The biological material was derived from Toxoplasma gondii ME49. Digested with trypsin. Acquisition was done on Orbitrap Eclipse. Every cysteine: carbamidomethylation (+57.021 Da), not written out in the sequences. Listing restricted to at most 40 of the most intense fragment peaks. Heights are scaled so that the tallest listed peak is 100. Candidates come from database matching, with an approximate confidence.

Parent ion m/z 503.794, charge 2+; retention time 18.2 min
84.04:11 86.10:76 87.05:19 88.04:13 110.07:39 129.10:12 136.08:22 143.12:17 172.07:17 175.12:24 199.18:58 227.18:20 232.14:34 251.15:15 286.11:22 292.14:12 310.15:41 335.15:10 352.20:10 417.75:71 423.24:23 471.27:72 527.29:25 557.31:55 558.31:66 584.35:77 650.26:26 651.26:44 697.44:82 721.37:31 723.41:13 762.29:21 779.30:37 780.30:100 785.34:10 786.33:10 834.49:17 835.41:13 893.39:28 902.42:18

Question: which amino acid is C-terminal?
Arginine (R)

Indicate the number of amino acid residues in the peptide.
Residue count: 9.

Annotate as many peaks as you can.
y1+ +R = 175.12 | y4+ +PQA = 471.27 | y5+ +L = 584.35 | y6+ +L = 697.44 | y7+ +H = 834.49 | y7++ = 417.75 | b3+ +ATH = 310.15 | b4+ +L = 423.24 | b3-H2O+ = 292.14 | int(LL-CO) = 199.18 | int(LL) = 227.18 | int(HL) = 251.15 | int(THL) = 352.20 | imm(Q-NH3) = 84.04 | imm(L/I) = 86.10 | imm(H) = 110.07

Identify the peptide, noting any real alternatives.
ATHLLPQAR
ID confidence: 0.99
Competing matches: nothing close

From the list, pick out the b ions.
b3 and b4.

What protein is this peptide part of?
Tsp1 domain TSP12 (Precursor),related protein (TGME49_279420, S8G720), residues 908 to 916.